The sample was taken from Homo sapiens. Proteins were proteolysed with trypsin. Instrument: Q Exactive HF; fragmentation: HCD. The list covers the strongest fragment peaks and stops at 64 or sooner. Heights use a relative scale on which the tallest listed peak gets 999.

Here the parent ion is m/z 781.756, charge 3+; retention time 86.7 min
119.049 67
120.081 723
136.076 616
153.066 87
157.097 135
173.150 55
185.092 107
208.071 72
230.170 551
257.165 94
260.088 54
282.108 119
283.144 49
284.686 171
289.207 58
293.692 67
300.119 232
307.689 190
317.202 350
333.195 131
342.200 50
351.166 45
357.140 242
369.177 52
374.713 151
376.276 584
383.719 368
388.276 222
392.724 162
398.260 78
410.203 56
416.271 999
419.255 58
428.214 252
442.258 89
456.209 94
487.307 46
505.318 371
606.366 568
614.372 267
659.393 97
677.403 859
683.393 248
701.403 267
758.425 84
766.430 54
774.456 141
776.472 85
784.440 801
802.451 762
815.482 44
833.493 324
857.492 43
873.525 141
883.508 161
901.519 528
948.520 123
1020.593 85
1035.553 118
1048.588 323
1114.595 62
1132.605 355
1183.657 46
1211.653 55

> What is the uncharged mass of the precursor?
2342.246 Da, found by subtracting 1.00728 from the m/z and multiplying the difference by 3.

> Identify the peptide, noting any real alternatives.
[+229.1629]-SVPTSTVFYPSDGVATEK[+229.1629]
How sure: very strong, 99%

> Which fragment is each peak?
- immonium F, 120.081
- immonium Y, 136.076
- int(GV), 157.097
- int(PS), 185.092
- tag ion, 230.170
- int(SDG), 260.088
- int(PSD-H2O), 282.108
- a1, 289.207
- int(PSD), 300.119
- b1, 317.202
- int(PSDG), 357.140
- y1, 376.276
- a2, 388.276
- b2-H2O, 398.260
- b2, 416.271
- int(PSDGV), 456.209
- y2-H2O, 487.307
- y2, 505.318
- y3, 606.366
- b4, 614.372
- y4-H2O, 659.393
- y4, 677.403
- b5-H2O, 683.393
- b5, 701.403
- a6, 774.456
- y5, 776.472
- b6-H2O, 784.440
- b6, 802.451
- y6-H2O, 815.482
- y6, 833.493
- a7, 873.525
- b7-H2O, 883.508
- b7, 901.519
- y7, 948.520
- a8, 1020.593
- y8, 1035.553
- b8, 1048.588
- y9-H2O, 1114.595
- y9, 1132.605
- a9, 1183.657
- b9, 1211.653

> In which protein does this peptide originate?
Transketolase (TKT, P29401), residues 439 to 456.

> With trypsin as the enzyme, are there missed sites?
There are none.